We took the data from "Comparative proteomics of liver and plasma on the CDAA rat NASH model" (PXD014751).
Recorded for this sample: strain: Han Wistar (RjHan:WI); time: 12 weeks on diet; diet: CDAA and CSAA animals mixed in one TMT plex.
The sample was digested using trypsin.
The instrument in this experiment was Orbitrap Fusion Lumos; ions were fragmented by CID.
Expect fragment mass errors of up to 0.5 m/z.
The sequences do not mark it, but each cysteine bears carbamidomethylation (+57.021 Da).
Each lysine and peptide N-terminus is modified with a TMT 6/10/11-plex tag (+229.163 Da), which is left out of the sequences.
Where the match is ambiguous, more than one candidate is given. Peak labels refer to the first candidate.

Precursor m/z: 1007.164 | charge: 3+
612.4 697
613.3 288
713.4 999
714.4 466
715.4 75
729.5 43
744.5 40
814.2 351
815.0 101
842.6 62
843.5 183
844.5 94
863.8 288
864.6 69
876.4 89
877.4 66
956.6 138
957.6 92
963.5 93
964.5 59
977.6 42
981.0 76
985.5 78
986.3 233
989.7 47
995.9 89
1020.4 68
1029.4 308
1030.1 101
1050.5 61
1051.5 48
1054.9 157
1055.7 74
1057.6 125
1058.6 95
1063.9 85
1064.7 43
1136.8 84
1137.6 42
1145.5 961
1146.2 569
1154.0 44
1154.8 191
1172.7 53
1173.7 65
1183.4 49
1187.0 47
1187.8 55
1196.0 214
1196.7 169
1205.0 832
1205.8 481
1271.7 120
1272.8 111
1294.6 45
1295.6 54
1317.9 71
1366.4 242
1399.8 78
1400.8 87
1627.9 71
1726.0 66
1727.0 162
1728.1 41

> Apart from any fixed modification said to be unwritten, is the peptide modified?
None.

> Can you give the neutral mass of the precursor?
It is 3018.470 Da, since (m/z − 1.00728) × 3 gives that value.

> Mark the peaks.
y5 at 612.4 | y6 at 713.4 | y7 at 876.4 | y8 at 963.5 | y9 at 1050.5 | y11 at 1294.6 | b5 at 744.5 | b6 at 843.5 | b7 at 956.6 | b8 at 1057.6 | b9 at 1172.7 | b10 at 1271.7 | b11 at 1399.8 | b13 2+ at 814.2 | b14 at 1726.0 | b14 2+ at 863.8 | b16 2+ at 985.5 | b17 2+ at 1029.4 | b20 2+ at 1205.0 | y5 isotope at 613.3 | y6 isotope at 714.4 | b6 isotope at 844.5 | b7 isotope at 957.6 | y8 isotope at 964.5 | y9 isotope at 1051.5 | b8 isotope at 1058.6 | b10 isotope at 1272.8

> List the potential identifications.
SGNQQVLTDVQNLVDESSYTPQDPR (confidence 0.99)

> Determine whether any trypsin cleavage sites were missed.
No site was missed.

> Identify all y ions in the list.
y5, y6, y7, y8, y9 and y11.

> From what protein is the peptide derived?
Glutamine-dependent NAD(+) synthetase (Nadsyn1, Q812E8), residues 382 to 406.